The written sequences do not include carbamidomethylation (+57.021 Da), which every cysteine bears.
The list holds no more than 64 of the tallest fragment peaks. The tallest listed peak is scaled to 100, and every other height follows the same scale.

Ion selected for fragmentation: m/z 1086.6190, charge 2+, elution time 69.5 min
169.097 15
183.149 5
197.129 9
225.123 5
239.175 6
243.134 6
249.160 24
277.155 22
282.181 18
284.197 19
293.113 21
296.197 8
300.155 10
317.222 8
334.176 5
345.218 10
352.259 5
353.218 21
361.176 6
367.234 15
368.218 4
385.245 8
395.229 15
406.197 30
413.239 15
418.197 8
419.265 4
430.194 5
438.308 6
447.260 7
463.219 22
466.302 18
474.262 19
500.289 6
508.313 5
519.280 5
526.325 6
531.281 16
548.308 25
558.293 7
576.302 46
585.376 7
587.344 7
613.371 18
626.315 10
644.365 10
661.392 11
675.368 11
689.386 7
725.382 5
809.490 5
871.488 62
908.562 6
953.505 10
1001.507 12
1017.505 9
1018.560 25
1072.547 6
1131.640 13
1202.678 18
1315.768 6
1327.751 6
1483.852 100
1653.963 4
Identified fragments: 1483.852 -> y14 | 871.488 -> y8 | 576.302 -> b5 | 406.197 -> b3 | 1018.560 -> y9 | 548.308 -> a5 | 249.160 -> a2 | 277.155 -> b2 | 463.219 -> int. YELG | 353.218 -> int. PAIA | 293.113 -> int. YE | 284.197 -> int. LGI | 613.371 -> int. PAIALF | 282.181 -> int. IPA | 1202.678 -> y11 | 466.302 -> int. PAIAL | 413.239 -> int. ELGI | 169.097 -> int. PA | 1131.640 -> y10 | 661.392 -> a6 | 675.368 -> y6 | 626.315 -> int. PVVSQD | 300.155 -> int. ELG | 197.129 -> int. PV | 296.197 -> int. PVV | 689.386 -> b6 | 558.293 -> b5-H2O | 243.134 -> int. EL | 1315.768 -> y12 | 225.123 -> int. EL-H2O | 430.194 -> int. VSQD | 519.280 -> b4 | 1653.963 -> y16
Candidate sequences: {"LYELGIPAIALFPVVSQDVK": "high"}
Elemental formula: C104H166N22O28; Calculated monoisotopic mass: 2171.2242 Da; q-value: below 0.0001; Protein: Delta-aminolevulinic acid dehydratase (hemB, B6EHB2); Location: 74-93; Organism: Aliivibrio salmonicida; Stretches of unproven order: L1-Y2, P7-A8, P13-V14, V15-K20

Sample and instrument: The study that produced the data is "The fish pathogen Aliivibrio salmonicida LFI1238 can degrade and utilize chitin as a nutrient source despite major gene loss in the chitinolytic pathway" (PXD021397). Derived from Aliivibrio salmonicida LFI1238. Digestion enzyme: trypsin. Instrument and fragmentation method: Q Exactive, HCD.